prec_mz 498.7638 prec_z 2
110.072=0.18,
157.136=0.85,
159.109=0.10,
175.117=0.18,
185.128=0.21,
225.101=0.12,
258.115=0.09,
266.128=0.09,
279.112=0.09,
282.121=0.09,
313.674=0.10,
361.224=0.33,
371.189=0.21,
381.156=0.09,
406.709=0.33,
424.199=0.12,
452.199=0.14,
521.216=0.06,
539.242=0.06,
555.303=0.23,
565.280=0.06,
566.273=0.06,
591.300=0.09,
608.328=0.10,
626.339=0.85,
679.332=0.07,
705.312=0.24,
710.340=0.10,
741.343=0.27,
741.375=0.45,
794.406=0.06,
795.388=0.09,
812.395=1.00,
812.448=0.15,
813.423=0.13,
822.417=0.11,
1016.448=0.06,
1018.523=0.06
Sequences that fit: {"AIADAGHSVR": 0.99}
Mods: none | Molecular formula: C41H69N15O14 | Matched intensity: 78% | Bond coverage: 6 of 9 | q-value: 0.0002 | Stretches of unproven order: A1-I2, G6-H7, S8-V9
Matched peaks: imm. H = 110.07; a2 = 157.14; y1 = 175.12; b2 = 185.13; internal HS = 225.10; internal AGH = 266.13; internal GHS = 282.12; y6^2+ = 313.67; y3 = 361.22; b4 = 371.19; internal DAGH = 381.16; y8^2+ = 406.71; y5 = 555.30; y6-H2O = 608.33; y6 = 626.34; b8-H2O = 705.31; y7 = 741.38; y8-H2O = 794.41; y8-NH3 = 795.39; y8 = 812.40; b9 = 822.42

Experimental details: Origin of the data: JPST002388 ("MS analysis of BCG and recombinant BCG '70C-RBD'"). Experimental condition: organism: Mycobacterium bovis BCG; medium: Sauton medium; extract: SDS-PAGE gel band, in-gel trypsin digest. Proteins were digested with trypsin. MS/MS acquired on TripleTOF 5600.